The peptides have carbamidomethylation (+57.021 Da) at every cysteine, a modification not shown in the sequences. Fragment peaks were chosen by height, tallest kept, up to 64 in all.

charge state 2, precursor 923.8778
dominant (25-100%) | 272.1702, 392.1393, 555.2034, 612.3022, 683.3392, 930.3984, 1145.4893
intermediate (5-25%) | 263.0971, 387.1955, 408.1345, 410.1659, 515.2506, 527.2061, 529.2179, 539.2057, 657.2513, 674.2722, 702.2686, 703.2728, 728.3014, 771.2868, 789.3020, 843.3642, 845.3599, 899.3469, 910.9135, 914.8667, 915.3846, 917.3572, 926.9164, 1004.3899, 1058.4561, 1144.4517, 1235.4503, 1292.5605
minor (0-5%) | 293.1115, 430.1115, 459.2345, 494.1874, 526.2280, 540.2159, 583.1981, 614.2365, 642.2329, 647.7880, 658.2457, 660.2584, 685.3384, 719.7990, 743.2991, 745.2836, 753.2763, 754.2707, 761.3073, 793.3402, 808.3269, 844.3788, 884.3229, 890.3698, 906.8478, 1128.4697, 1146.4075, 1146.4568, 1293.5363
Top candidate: FDEYFSQSCAPGADPR
Confidence in the match: 0.99
Other possibilities: none found
Mods: only the fixed ones | Calculated mass: 1845.7628 Da | Mass error: -11.8 ppm | Share of listed intensity explained: 75% | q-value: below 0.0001 | Residues the ladder does not order: F1-D2, G12-A13, P15-R16
Fragment assignments: 263.0971 b2, 272.1702 y2, 293.1115 internal EY, 387.1955 y3, 392.1393 b3, 408.1345 internal DEY, 515.2506 y5, 527.2061 a4, 555.2034 b4, 612.3022 y6, 674.2722 a5, 683.3392 y7, 702.2686 b5, 719.7990 y13-NH3(2+), 761.3073 a6, 771.2868 b6-H2O, 789.3020 b6, 843.3642 y8, 899.3469 b7-H2O, 914.8667 precursor-H2O(2+), 917.3572 b7, 930.3984 y9, 1004.3899 b8, 1058.4561 y10, 1128.4697 y11-NH3, 1145.4893 y11, 1146.4075 b9-H2O, 1235.4503 b10, 1292.5605 y12

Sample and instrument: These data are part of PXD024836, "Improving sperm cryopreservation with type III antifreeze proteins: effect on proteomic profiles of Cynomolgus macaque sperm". Recorded for this sample: organism: Macaca fascicularis; material: sperm. Digested with trypsin. The measurements were made on timsTOF Pro.